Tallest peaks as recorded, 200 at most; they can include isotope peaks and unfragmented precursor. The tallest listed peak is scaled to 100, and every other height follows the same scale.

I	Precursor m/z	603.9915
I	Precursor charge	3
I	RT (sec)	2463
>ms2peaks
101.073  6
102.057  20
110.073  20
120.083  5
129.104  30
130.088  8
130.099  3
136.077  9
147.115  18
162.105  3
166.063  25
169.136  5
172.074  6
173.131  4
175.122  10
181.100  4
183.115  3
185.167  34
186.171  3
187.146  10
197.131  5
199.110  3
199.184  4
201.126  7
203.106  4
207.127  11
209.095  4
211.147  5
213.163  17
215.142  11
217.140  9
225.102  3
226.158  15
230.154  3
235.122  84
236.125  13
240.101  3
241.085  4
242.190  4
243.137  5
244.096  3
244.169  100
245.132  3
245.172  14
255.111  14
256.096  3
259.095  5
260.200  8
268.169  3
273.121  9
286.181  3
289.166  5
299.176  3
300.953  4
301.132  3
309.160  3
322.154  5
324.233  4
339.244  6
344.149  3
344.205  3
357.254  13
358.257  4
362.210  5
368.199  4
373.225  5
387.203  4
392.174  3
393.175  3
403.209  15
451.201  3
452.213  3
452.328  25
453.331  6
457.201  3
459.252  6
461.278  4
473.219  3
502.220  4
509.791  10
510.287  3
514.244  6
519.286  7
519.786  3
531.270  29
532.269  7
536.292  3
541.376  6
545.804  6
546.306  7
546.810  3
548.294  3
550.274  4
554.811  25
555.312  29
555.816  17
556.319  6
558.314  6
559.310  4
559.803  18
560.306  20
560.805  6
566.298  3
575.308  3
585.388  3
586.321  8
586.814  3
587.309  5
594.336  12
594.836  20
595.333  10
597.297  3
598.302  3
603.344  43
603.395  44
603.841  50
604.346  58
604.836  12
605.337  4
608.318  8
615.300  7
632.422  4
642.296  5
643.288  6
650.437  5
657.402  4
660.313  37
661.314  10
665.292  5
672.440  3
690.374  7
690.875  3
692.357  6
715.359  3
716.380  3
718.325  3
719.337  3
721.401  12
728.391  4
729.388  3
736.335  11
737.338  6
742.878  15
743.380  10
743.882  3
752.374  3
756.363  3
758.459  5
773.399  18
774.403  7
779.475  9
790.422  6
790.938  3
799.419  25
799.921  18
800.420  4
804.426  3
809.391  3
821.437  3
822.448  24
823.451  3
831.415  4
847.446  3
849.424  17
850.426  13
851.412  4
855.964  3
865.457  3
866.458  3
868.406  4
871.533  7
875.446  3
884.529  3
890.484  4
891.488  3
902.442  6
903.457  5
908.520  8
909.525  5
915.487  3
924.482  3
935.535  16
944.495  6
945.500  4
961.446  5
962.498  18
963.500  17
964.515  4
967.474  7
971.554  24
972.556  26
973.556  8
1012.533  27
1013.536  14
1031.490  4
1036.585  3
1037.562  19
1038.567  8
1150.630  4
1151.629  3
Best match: KPIIPTEEELEQNNR (prob. 99%)
Modified residues: none; Formula: C77H128N22O28; Monoisotopic mass: 1808.9268 Da; Intensity explained: 16%; Bond coverage: 12 of 14; Source protein: Ribosomal RNA small subunit methyltransferase H (rsmH, A0AAW9KAJ0); Taxon: Carnobacterium maltaromaticum; Order not fixed by the main ion series: K1-P2, P5-T6
Ion assignments:
175.122 y1
289.166 y2
403.209 y3
531.270 y4
660.313 y5
773.399 y6
387.203 y6++
902.442 y7
1031.490 y8
226.158 b2
339.244 b3
452.328 b4
650.437 b6
779.475 b7
908.520 b8
1037.562 b9
519.286 b9++
514.244 y4-NH3
642.296 y5-H2O
643.288 y5-NH3
632.422 b6-H2O
101.073 Imm-Q
102.057 Imm-E
453.331 b4 iso1
519.786 b9++ iso1
532.269 y4 iso1
661.314 y5 iso1
774.403 y6 iso1
909.525 b8 iso1
1038.567 b9 iso1

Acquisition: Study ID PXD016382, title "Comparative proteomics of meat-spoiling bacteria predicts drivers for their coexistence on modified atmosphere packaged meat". Sample details: material: bacterial cells; medium: meat simulation medium; time: exponential growth phase. Enzyme: trypsin. Instrument used: Q Exactive HF-X. Fragmentation used: HCD.